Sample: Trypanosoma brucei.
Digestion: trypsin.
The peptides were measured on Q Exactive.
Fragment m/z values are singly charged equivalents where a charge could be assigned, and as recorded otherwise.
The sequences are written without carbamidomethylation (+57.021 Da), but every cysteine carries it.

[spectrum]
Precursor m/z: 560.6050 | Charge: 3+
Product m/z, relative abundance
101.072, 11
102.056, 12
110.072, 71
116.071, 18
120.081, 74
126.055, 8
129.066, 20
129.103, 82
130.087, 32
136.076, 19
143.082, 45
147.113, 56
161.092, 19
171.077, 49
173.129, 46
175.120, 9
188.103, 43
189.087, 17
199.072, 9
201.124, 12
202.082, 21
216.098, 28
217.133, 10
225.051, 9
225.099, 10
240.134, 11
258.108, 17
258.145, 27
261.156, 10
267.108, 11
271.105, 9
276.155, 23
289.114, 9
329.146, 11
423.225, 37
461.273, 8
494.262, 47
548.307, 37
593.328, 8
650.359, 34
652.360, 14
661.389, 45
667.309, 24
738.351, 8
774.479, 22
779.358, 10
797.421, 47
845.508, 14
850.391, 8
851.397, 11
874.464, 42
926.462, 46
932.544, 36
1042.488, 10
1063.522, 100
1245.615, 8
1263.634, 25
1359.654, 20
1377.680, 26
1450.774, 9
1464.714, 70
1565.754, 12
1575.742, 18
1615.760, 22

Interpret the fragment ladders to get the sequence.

Converting the precursor at m/z 560.6050 (3+) to neutral mass gives 1678.793 Da.

For the y series, read from the C-terminus and start from water plus a proton (19.018):
y1 147.113: +128.095 = K
y2 276.155: +129.042 = E
y3 423.225: +147.070 = F
y4 494.262: +71.037 = A
y5 593.328: +99.066 = V
y7 797.421: +204.093 = a gap, perhaps F + G
y8 926.462: +129.041 = E
y9 1063.522: +137.060 = H
y11 1263.634: +200.112 = a gap, perhaps L/I + S, or T + V
y12 1377.680: +114.046 = N
y13 1464.714: +87.034 = S
y14 1565.754: +101.040 = T
The gap from the last y ion to the whole peptide (MH+) is 114.05, which corresponds to N

Result: NTSN[200.112 Da]HE[204.093 Da]VAFEK, incomplete where a mass is shown.

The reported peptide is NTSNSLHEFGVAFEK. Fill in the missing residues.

SL accounts for the 200.112 gap (calc. 200.116).
FG accounts for the 204.093 gap (calc. 204.090).
Whole peptide: calculated 1678.795 Da, measured 1678.793.

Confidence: 99%
Peak identities:
* 147.11 = y1
* 276.16 = y2
* 423.23 = y3
* 494.26 = y4
* 593.33 = y5
* 797.42 = y7
* 926.46 = y8
* 1063.52 = y9
* 1263.63 = y11
* 1377.68 = y12
* 1464.71 = y13
* 1565.75 = y14
* 216.10 = b2
* 129.10 = y1-H2O
* 130.09 = y1-NH3
* 258.15 = y2-H2O
* 199.07 = b2-NH3
* 188.10 = a2
* 161.09 = int TS-CO
* 171.08 = int TS-H2O
* 173.13 = int SL-CO
* 189.09 = int TS
* 201.12 = int SL
* 202.08 = int SN
* 267.11 = int HE
* 271.11 = int SNS-H2O
* 289.11 = int SNS
* 102.06 = E immonium
* 110.07 = H immonium
* 120.08 = F immonium